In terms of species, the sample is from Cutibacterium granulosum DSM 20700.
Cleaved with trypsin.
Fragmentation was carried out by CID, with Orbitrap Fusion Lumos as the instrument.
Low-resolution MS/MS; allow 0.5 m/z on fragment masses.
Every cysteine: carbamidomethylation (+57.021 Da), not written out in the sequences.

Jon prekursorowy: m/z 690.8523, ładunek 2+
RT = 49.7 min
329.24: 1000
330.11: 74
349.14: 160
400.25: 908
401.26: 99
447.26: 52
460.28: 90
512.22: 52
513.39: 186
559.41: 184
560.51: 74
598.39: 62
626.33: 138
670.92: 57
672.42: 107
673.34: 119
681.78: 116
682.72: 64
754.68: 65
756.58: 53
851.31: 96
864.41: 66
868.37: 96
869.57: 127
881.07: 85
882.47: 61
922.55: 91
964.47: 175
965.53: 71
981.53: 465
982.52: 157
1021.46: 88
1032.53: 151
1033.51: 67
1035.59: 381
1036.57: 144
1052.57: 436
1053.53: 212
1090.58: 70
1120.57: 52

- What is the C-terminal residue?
  Arginine [R].

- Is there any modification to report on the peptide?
  No modification to report.

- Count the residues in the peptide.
  12 residues.

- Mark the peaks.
  329.24 (y3), 349.14 (b3), 400.25 (y4), 401.26 (y4+i), 512.22 (b4), 513.39 (y5), 598.39 (y10(2+)), 626.33 (y6), 681.78 (parent-18(2+)), 851.31 (b7-17), 868.37 (b7), 869.57 (y8), 964.47 (b8-17), 965.53 (b8-17+i), 981.53 (b8), 982.52 (b8+i), 1032.53 (y9), 1033.51 (y9+i), 1035.59 (b9-17), 1036.57 (b9-17+i), 1052.57 (b9), 1053.53 (b9+i)

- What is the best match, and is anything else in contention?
    NAYYDQLLAPGR - 0.99

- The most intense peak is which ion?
  m/z 329.24 is y3: the last 3 residues (PGR), charge 1+.

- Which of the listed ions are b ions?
  b3, b4, b7, b8 and b9.